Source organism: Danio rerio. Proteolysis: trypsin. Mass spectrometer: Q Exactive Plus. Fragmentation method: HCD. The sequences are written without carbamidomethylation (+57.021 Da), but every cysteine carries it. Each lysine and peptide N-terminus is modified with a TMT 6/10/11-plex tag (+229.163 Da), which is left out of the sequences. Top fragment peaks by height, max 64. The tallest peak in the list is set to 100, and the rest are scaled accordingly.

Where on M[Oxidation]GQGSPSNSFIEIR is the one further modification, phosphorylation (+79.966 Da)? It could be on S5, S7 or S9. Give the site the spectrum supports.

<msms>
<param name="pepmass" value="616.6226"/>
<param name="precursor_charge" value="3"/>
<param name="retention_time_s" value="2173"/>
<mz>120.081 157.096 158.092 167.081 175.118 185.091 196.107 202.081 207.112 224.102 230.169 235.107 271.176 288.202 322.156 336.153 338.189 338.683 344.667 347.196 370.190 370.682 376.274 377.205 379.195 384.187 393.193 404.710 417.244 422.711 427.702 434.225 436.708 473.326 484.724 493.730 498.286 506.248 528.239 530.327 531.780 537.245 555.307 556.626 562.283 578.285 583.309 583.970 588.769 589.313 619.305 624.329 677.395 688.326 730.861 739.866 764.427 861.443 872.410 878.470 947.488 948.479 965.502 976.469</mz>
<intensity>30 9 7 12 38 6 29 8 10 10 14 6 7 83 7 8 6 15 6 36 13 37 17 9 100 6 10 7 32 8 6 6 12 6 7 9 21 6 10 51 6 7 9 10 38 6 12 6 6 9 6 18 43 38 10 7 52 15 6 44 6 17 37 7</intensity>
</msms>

When tested against y9++ at 531.780 and y8 at 965.502, the placement at S5 holds and the placement at S7 does not. Judged by y6 at 764.427, y7 at 878.470 and y8 at 965.502, the fit is to S5 and not to S9. The residue carrying it is S5: M[Oxidation]GQGS[Phospho]PSNSFIEIR.

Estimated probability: 99%
Interpreted peaks:
m/z 120.081: Imm-F
m/z 157.096: int(PS-CO)
m/z 158.092: y1-NH3
m/z 167.081: int(PS-H2O)
m/z 175.118: y1
m/z 185.091: int(PS)
m/z 202.081: int(SN)
m/z 207.112: int(SF-CO)
m/z 230.169: intact tag
m/z 235.107: int(SF)
m/z 271.176: y2-NH3
m/z 288.202: y2
m/z 377.205: b1
m/z 417.244: y3
m/z 434.225: b2
m/z 498.286: b3-CH4SO
m/z 530.327: y4
m/z 531.780: y9++
m/z 555.307: b4-CH4SO
m/z 562.283: b3
m/z 619.305: b4
m/z 677.395: y5
m/z 688.326: b5-H3PO4
m/z 764.427: y6
m/z 861.443: y7-NH3
m/z 872.410: b7-H3PO4
m/z 878.470: y7
m/z 947.488: y8-H2O
m/z 948.479: y8-NH3
m/z 965.502: y8